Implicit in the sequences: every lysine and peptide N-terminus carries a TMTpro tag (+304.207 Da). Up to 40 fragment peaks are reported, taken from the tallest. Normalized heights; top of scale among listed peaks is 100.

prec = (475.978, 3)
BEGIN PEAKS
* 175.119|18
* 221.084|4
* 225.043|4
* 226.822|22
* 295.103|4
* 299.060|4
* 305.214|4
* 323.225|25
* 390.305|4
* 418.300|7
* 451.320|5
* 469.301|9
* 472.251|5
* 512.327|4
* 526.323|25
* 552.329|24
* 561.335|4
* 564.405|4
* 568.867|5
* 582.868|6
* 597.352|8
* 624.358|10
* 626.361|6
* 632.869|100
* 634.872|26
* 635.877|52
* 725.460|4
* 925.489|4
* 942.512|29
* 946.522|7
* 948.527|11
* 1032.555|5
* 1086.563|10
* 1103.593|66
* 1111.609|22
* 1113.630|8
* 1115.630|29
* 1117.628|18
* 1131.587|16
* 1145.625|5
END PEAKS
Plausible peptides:
  LGIHHIK [very likely]
Modifications: only the fixed ones | Calculated monoisotopic mass: 1424.9113 Da | Intensity explained: 4% | Backbone bonds with an ion: 4 of 6 | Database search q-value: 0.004 | Neutral mass: 1424.912 Da | Residues whose order the peaks leave open: G2-H4
Interpreted peaks:
BEGIN PEAKS
* 175.119|18 [unassigned]
* 221.084|4 [unassigned]
* 225.043|4 [unassigned]
* 226.822|22 [unassigned]
* 295.103|4 [unassigned]
* 299.060|4 [unassigned]
* 305.214|4 [tag ion]
* 323.225|25 [unassigned]
* 390.305|4 [a1]
* 418.300|7 [b1]
* 451.320|5 [y1]
* 469.301|9 [unassigned]
* 472.251|5 [unassigned]
* 512.327|4 [unassigned]
* 526.323|25 [unassigned]
* 552.329|24 [unassigned]
* 561.335|4 [unassigned]
* 564.405|4 [y2]
* 568.867|5 [unassigned]
* 582.868|6 [unassigned]
* 597.352|8 [unassigned]
* 624.358|10 [unassigned]
* 626.361|6 [unassigned]
* 632.869|100 [unassigned]
* 634.872|26 [unassigned]
* 635.877|52 [unassigned]
* 725.460|4 [b4]
* 925.489|4 [unassigned]
* 942.512|29 [unassigned]
* 946.522|7 [unassigned]
* 948.527|11 [unassigned]
* 1032.555|5 [unassigned]
* 1086.563|10 [unassigned]
* 1103.593|66 [unassigned]
* 1111.609|22 [unassigned]
* 1113.630|8 [unassigned]
* 1115.630|29 [unassigned]
* 1117.628|18 [unassigned]
* 1131.587|16 [unassigned]
* 1145.625|5 [unassigned]
END PEAKS

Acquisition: Enzyme: trypsin. Instrument used: Orbitrap Fusion Lumos.